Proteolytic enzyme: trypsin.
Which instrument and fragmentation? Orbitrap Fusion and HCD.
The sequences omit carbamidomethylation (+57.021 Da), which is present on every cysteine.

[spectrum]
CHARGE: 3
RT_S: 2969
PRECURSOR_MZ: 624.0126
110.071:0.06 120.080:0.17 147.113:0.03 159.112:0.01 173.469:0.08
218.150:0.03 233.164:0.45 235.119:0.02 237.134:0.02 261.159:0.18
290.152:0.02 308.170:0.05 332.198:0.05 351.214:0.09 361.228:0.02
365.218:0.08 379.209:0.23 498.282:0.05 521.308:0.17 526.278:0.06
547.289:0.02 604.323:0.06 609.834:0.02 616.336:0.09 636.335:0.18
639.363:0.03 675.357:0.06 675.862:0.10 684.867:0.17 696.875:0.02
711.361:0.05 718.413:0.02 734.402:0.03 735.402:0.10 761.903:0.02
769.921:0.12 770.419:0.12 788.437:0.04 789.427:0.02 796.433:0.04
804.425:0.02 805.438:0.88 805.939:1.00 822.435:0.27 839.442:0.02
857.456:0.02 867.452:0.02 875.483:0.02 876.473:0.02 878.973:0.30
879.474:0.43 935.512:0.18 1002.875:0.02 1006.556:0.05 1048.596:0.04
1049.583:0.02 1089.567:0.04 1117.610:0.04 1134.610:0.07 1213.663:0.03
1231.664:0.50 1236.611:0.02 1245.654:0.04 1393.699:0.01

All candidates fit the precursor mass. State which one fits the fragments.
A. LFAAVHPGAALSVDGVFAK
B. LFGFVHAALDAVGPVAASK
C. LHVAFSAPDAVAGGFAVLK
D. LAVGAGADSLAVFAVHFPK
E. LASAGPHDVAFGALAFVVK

LFAAVHPGAALSVDGVFAK, labeled A.

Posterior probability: 0.99
Matched peaks:
147.113 y1
218.150 y2
365.218 y3
521.308 y5
636.335 y6
735.402 y7
822.435 y8
1006.556 y10
1134.610 y12
1231.664 y13
616.336 y13^2+
684.867 y14^2+
734.402 y15^2+
769.921 y16^2+
805.438 y17^2+
878.973 y18^2+
261.159 b2
332.198 b3
639.363 b6
935.512 b10
1048.596 b11
675.357 b14^2+
804.425 y8-18
1213.663 y13-18
675.862 y14-18^2+
796.433 y17-18^2+
1117.610 b12-18
233.164 a2
235.119 internal HP
237.134 internal VH
290.152 internal FAA
308.170 internal AVH
379.209 internal AAVH
110.071 imm. H
120.080 imm. F
770.419 y16^2+ M+1
805.939 y17^2+ M+1
879.474 y18^2+ M+1